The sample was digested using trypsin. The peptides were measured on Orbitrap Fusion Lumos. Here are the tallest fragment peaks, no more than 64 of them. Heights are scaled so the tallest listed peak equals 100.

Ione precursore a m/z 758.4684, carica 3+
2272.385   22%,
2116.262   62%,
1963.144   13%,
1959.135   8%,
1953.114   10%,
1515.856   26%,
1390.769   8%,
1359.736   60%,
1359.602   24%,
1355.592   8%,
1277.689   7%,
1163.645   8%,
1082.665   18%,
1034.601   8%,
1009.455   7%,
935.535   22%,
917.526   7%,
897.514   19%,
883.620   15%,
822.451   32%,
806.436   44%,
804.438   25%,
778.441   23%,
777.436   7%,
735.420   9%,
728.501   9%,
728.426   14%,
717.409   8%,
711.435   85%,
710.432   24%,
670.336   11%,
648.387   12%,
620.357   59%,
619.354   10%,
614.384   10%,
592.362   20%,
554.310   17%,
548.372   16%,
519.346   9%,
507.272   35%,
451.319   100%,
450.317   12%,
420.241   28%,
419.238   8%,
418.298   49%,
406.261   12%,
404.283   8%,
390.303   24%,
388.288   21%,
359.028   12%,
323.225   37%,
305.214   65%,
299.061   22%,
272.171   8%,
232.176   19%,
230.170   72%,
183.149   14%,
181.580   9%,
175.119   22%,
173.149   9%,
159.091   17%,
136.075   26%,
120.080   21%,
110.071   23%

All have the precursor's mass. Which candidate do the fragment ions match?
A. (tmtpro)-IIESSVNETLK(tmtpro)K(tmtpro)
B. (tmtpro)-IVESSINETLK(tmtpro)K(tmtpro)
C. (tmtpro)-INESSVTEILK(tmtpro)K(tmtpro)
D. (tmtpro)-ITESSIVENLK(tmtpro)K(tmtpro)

Answer: D ((tmtpro)-ITESSIVENLK(tmtpro)K(tmtpro)). Matched ions (b and y): 5 for A, 5 for B, 5 for C and 12 for D.

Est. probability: 0.99
Ion assignments:
y(1): 451.319
y(2): 883.620
b(1): 418.298
b(2): 519.346
b(3): 648.387
b(4): 735.420
b(5): 822.451
b(6): 935.535
b(7): 1034.601
b(8): 1163.645
b(9): 1277.689
b(10): 1390.769
b(4)-H2O: 717.409
b(5)-H2O: 804.438
b(6)-H2O: 917.526
a(1): 390.303
intact tag: 305.214
Looks chimeric with: (tmtpro)-DSLWPYK(tmtpro) (2+), giving b(2) 507.272, y(2) 614.384, b(3) 620.357, y(3) 711.435, b(4) 806.436, y(4) 897.514